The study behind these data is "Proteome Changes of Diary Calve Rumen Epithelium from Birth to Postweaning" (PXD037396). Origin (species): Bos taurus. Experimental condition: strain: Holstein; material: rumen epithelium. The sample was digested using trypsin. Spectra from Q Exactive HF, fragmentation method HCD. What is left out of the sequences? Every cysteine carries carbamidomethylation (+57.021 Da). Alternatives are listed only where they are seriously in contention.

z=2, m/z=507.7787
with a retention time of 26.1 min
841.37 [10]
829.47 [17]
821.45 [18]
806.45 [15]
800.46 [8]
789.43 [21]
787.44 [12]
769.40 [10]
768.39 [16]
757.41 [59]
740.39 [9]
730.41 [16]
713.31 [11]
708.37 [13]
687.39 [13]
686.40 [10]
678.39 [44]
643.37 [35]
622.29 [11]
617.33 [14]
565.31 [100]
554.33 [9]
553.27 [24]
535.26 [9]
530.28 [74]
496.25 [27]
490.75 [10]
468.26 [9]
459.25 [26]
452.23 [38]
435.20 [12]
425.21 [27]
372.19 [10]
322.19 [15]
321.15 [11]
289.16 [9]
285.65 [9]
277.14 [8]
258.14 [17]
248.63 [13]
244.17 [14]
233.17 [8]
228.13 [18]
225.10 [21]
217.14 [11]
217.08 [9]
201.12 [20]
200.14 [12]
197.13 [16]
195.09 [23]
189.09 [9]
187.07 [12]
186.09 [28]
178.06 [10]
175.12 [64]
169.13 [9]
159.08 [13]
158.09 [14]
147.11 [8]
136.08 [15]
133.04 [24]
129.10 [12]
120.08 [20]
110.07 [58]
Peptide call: SGLNIAHFR
Match probability: 0.99
PTMs: none
Intensity explained: 31%
Bonds covered: 6 of 8
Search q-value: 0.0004
From protein: Lanosterol 14-alpha demethylase (CYP51A1, Q4PJW3)
Location: 160-168
Species: Bos taurus
Residues the ladder does not order: S1-L3
Peaks accounted for:
110.07	immonium H
120.08	immonium F
158.09	y1-NH3
175.12	y1
258.14	b3
322.19	y2
372.19	b4
459.25	y3
530.28	y4
643.37	y5
757.41	y6
Looks chimeric with: HSSLAGCQIINYR, 3+, precursor 506.92. Ions: b2 225.10, b4 425.21, y3 452.23, b5 496.25, b6 553.27, y4 565.31, y5 678.39, b7 713.31, y6 806.45, b8 841.37